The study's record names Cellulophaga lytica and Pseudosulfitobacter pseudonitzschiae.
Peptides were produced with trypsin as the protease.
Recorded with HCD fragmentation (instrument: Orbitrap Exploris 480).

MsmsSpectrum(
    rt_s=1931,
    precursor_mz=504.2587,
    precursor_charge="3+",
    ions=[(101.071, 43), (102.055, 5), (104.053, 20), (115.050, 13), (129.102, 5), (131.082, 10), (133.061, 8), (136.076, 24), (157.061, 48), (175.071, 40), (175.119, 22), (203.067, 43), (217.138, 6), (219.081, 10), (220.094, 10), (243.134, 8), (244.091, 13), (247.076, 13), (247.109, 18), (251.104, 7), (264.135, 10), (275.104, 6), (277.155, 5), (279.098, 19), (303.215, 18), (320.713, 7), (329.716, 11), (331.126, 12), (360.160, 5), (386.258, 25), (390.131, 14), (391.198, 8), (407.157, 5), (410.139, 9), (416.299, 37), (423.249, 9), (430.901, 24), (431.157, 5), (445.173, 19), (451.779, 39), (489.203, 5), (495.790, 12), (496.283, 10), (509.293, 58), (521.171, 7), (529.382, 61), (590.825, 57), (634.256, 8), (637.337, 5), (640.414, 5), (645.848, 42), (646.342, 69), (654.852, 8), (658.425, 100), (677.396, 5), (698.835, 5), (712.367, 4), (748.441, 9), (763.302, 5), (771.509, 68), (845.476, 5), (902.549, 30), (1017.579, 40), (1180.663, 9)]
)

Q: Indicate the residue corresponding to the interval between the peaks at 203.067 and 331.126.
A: Delta = 128.059; match: glutamine (Q) (residue mass 128.059).

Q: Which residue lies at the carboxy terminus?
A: Arginine, symbol R.

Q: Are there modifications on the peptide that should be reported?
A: No, none to report.

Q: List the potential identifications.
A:
  SDQYDMLEIIKR (99%)

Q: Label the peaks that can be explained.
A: 175.119 = y1 +R, 303.215 = y2 +K, 416.299 = y3 +I, 529.382 = y4 +I, 658.425 = y5 +E, 329.716 = y5^2, 771.509 = y6 +L, 386.258 = y6^2, 902.549 = y7 +M, 451.779 = y7^2, 1017.579 = y8 +D, 509.293 = y8^2, 590.825 = y9^2 +Y, 654.852 = y10^2 +Q, 712.367 = y11^2 +D, 203.067 = b2 +SD, 331.126 = b3 +Q, 640.414 = y5-18, 320.713 = y5-18^2, 645.848 = y10-18^2, 646.342 = y10-17^2, 175.071 = a2, 219.081 = int. DM-28, 243.134 = int. LE, 244.091 = int. DQ, 247.076 = int. DM, 251.104 = int. YD-28, 279.098 = int. YD, 360.160 = int. DML, 407.157 = int. DQY, 410.139 = int. YDM, 489.203 = int. DMLE, 101.071 = immonium Q, 102.055 = immonium E, 104.053 = immonium M, 136.076 = immonium Y

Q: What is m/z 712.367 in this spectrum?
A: The ion y11^2 gives the peak at m/z 712.367; it corresponds to the last 11 residues (DQYDMLEIIKR), charge 2+.

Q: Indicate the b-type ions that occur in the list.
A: b2 and b3.